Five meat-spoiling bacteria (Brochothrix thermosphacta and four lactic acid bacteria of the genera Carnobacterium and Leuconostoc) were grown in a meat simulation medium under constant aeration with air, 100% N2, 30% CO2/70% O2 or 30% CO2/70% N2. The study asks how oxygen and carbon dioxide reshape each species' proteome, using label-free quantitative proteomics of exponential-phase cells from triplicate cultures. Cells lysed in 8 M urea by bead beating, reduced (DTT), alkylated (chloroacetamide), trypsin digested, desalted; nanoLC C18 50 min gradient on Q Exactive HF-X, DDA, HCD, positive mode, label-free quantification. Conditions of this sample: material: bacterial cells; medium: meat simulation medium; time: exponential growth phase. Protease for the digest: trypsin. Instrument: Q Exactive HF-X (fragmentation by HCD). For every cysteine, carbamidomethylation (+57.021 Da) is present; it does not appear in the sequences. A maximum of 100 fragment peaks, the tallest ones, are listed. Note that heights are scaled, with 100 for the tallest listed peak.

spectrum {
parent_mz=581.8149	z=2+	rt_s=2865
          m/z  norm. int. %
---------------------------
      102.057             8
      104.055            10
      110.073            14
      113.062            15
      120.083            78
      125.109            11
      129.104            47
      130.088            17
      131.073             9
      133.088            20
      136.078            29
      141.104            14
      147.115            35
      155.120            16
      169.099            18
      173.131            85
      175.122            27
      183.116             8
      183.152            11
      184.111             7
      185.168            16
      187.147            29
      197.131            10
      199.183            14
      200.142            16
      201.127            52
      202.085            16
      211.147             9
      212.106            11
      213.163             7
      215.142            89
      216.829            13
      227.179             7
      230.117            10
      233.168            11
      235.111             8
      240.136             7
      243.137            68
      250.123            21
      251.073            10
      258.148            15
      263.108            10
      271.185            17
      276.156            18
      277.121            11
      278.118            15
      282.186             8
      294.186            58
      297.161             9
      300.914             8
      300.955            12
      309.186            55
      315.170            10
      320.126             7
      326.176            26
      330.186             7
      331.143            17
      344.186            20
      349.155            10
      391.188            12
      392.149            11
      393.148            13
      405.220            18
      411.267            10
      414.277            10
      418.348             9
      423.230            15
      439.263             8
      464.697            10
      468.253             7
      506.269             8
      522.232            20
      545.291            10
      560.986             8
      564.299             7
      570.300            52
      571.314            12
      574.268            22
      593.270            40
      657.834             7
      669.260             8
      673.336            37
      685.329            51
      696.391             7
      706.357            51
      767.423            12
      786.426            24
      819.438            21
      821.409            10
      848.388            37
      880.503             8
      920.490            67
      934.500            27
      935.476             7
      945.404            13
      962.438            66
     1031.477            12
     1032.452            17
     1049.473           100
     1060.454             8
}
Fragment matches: 147.115 y1 +K, 276.156 y2 +E, 391.188 y3 +D, 522.232 y4 +M, 593.270 y5 +A, 706.357 y6 +L, 819.438 y7 +I, 920.490 y8 +T, 243.137 b2 +IE, 344.186 b3 +T, 129.104 y1-18, 130.088 y1-17, 258.148 y2-18, 326.176 b3-18, 439.263 b4-18, 215.142 a2, 102.057 Imm-E, 104.055 Imm-M
Suggested sequence: IETILAMDEK 0.99
Bonds covered: 8 of 9
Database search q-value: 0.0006
Organism: Brochothrix thermosphacta
Observed mass: 1161.615 Da
Order not shown by the fragments: I1-E2
Likely co-fragmented peptide: LSNYDFEFK, 2+, precursor 581.78. Ions: 201.127 b2, 294.186 y2, 315.170 b3, 423.230 y3, 570.300 y4, 685.329 y5, 962.438 y7, 1049.473 y8